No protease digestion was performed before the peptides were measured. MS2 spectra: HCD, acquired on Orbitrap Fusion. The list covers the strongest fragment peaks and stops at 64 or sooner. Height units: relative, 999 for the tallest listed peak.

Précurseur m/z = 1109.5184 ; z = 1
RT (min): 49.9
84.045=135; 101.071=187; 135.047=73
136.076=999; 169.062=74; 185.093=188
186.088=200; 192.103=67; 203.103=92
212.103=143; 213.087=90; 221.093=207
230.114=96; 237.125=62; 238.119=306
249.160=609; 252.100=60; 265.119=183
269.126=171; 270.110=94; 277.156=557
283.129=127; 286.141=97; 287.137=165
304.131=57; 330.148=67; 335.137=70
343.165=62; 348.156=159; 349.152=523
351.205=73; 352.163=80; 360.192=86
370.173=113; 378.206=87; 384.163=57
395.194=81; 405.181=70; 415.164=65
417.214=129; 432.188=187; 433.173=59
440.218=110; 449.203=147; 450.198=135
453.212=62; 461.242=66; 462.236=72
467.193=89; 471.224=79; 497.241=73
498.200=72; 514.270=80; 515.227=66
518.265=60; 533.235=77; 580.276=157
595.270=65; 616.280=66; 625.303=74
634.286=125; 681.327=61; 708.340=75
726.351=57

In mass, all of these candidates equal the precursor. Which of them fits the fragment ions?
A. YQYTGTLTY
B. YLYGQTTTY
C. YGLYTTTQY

Option B: YLYGQTTTY. Counting the matched b and y ions gives 1 for A, 6 for B and 2 for C.

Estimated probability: 0.99
Peak annotations:
imm Q-NH3	84.05
imm Q	101.07
imm Y	136.08
a(2)	249.16
y(2)-H2O	265.12
internal-GQT-H2O	269.13
b(2)	277.16
y(2)	283.13
internal-GQT	287.14
internal-YGQ	349.15
b(3)	440.22
internal-YGQT	450.20
internal-LYGQ	462.24
b(4)	497.24
y(5)-H2O	595.27
b(5)	625.30
b(6)-H2O	708.34
b(6)	726.35